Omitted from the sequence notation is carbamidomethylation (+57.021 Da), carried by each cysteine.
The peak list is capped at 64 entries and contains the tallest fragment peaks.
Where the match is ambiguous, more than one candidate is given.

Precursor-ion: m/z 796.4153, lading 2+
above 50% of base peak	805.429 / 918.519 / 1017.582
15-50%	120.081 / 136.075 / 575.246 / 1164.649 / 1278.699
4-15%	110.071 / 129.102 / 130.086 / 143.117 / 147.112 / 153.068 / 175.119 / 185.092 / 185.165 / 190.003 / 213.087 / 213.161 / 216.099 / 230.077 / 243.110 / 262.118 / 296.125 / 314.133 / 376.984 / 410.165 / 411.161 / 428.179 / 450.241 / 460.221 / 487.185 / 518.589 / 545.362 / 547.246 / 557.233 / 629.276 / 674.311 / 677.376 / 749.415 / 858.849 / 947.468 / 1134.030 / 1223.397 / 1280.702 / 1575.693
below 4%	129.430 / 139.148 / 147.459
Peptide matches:
* DPTNFVLGANIAGFR - 99%
Mods: none; Molecular formula: C72H110N20O21; Monoisotopic mass: 1590.8154 Da; Precursor mass error: +0.4 ppm; Share of listed intensity explained: 74%; Order taken from the database: D1-P2, G8-A9, N10-I11, A12-F14
Explained peaks:
120.081 imm. F
175.119 y1
185.092 a2
185.165 VL-CO internal
213.087 b2
213.161 VL internal
216.099 TN internal
243.110 GAN internal
262.118 NF internal
296.125 b3-H2O
314.133 b3
410.165 b4-H2O
411.161 b4-H2O isotope
428.179 b4
450.241 y4
460.221 PTNF internal
547.246 a5
557.233 b5-H2O
575.246 b5
674.311 b6
677.376 y6
805.429 y8
918.519 y9
1017.582 y10
1164.649 y11
1278.699 y12

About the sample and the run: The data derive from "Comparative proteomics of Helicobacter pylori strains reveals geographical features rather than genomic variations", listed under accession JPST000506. The sample: organism: Helicobacter pylori. Proteins were subjected to digestion with trypsin.